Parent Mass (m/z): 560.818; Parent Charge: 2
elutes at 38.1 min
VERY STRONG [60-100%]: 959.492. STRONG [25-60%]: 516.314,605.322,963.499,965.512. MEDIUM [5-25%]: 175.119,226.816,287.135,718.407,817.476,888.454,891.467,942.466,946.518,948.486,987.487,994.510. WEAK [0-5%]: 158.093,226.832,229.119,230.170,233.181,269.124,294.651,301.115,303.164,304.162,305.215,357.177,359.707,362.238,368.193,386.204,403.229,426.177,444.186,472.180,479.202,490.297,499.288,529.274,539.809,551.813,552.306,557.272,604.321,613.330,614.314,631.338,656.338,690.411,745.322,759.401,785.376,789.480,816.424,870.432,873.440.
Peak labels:
y1 +R	175.119
y2 +E	304.162
y3 +V	403.229
y4 +L	516.314
y5 +D	631.338
y6 +Q	759.401
b1 +[TMTpro]-G	362.238
b2 +Q	490.297
b3 +D	605.322
b4 +L	718.407
b5 +V	817.476
b6 +E	946.518
y1-NH3	158.093
y2-NH3	287.135
y3-NH3	386.204
y4-NH3	499.288
y5-H2O	613.330
y5-NH3	614.314
a4	690.411
a5	789.480
parent-H2O 2+	551.813
parent-NH3 2+	552.306
internal-QDL	357.177
whole tag	305.215
Matches:
* [TMTpro]-GQDLVER: 0.99
Modified residues: a TMTpro tag on the N-terminus
Molecular formula: C41[13C]7H82N12[15N]2O16
Calculated monoisotopic mass: 1119.6209 Da
Cleavages seen: 6 of 6
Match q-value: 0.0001
Observed mass: 1119.621 Da
Residues the ladder does not order: none

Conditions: Digestion: trypsin. Measurements were performed with Orbitrap Fusion Lumos as the instrument.